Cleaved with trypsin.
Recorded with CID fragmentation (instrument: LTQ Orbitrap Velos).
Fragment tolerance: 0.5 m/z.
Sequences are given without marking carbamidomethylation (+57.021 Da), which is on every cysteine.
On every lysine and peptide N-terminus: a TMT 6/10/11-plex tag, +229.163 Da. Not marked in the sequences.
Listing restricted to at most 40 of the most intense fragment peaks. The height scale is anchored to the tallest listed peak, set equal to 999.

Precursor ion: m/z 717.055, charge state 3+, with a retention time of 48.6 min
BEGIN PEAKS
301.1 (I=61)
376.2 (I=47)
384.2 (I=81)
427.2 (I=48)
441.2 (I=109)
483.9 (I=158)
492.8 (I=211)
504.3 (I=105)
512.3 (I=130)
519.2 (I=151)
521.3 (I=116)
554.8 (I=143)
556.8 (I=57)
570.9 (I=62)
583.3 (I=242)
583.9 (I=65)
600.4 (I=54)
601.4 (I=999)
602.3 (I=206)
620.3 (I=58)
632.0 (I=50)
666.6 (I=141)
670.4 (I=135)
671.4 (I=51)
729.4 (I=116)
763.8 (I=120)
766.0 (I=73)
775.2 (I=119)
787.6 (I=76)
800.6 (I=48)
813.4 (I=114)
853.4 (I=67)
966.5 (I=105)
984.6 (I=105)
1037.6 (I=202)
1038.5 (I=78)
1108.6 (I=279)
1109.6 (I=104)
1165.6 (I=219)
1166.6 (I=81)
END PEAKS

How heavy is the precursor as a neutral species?
2148.143 Da = 3 × (m/z − 1.00728).

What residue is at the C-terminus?
K (lysine).

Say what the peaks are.
y1 +K: 376.2
y3 +GA: 504.3
y4 +P: 601.4
y5 +Q: 729.4
y6 +A: 800.6
y8 +PS: 984.6
y8^2+: 492.8
y9^2+ +G: 521.3
y10^2+ +A: 556.8
y14^2+: 787.6
b5: 853.4
b6 +L: 966.5
b7 +A: 1037.6
b8 +A: 1108.6
b8^2+: 554.8
b9 +G: 1165.6
b10^2+ +P: 632.0
b13^2+ +SAQ: 775.2
y9-H2O^2+: 512.3
b11-H2O^2+: 666.6
b13-H2O^2+: 766.0
y8-H2O^2+ or b6^2+: 483.9
y4 isotope: 602.3
b7 isotope: 1038.5
b8 isotope: 1109.6
b9 isotope: 1166.6

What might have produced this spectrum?
#1 NTMNYLAAGPSAQPGAK, 0.99

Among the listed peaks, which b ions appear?
b5, b6, b7, b8, b9, b10 and b13.

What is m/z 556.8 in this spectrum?
The peak at m/z 556.8 is y10^2+: the last 10 residues (AGPSAQPGAK), charge 2+.

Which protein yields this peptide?
Uncharacterized protein (PCAL00307_LOCUS65, A0A7S3ZIZ9), residues 168 to 184; it is shared, with other genes numbering 1.

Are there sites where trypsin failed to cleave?
No missed sites.